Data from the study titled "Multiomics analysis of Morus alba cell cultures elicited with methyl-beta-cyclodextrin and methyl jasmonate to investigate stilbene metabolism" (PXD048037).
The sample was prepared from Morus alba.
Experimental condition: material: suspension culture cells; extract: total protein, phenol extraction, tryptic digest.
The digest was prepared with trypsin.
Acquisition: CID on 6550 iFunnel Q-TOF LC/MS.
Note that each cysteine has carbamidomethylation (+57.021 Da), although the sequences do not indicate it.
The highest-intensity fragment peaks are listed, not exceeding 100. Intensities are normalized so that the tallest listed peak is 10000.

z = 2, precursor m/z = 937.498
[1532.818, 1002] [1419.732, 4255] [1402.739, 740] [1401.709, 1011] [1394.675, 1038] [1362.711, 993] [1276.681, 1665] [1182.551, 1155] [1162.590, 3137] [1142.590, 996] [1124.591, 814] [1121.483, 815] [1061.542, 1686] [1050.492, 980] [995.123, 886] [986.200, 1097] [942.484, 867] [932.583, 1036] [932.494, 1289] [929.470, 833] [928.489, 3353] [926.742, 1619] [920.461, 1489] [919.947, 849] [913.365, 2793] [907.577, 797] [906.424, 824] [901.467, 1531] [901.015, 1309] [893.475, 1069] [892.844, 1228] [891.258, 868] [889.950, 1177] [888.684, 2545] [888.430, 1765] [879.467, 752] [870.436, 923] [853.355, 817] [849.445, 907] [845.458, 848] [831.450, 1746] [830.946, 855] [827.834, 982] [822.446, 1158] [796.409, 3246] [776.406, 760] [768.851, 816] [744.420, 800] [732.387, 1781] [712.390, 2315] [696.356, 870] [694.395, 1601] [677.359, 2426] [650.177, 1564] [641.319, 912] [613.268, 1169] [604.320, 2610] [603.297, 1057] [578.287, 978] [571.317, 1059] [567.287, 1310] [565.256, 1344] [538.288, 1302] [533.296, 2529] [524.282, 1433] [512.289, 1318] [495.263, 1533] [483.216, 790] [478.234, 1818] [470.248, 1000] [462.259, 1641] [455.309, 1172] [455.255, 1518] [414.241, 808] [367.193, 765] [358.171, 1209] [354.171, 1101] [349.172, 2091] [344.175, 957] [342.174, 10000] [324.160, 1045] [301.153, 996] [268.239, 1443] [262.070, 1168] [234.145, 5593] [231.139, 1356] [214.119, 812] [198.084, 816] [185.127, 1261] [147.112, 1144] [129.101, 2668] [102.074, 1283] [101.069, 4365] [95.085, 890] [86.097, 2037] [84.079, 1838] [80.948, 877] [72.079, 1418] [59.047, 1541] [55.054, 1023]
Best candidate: VNQIGSITESIQAALDSK
Reliability: confident, 99%
Other possibilities: nothing close
PTMs: none; Chemical formula: C79H136N22O30; Monoisotopic mass: 1872.9793 Da; Matched intensity: 49%; Peptide ends: one end was not made by the enzyme; Order taken from the database: V1-N2, S6-I7
Ion assignments: y1 (147.112), y2 (234.145), y3 (349.172), y4 (462.259), y5 (533.296), y6 (604.320), y7 (732.387), y8 (845.458), y9 (932.494), y10 (1061.542), y11 (1162.590), y13 (1362.711), y14 (1419.732), y15 (1532.818), y16²⁺ (830.946), b2 (214.119), b3 (342.174), b4 (455.255), b5 (512.289), b7 (712.390), b9 (942.484), b11 (1142.590), y1-H2O (129.101), y14-H2O (1401.709), b3-H2O (324.160), b5-NH3 (495.263), b7-H2O (694.395), b8-NH3 (796.409), b11-H2O (1124.591), parent-H2O²⁺ (928.489), int(AL) (185.127), Imm-V (72.079), Imm-L/I (86.097), Imm-Q (101.069)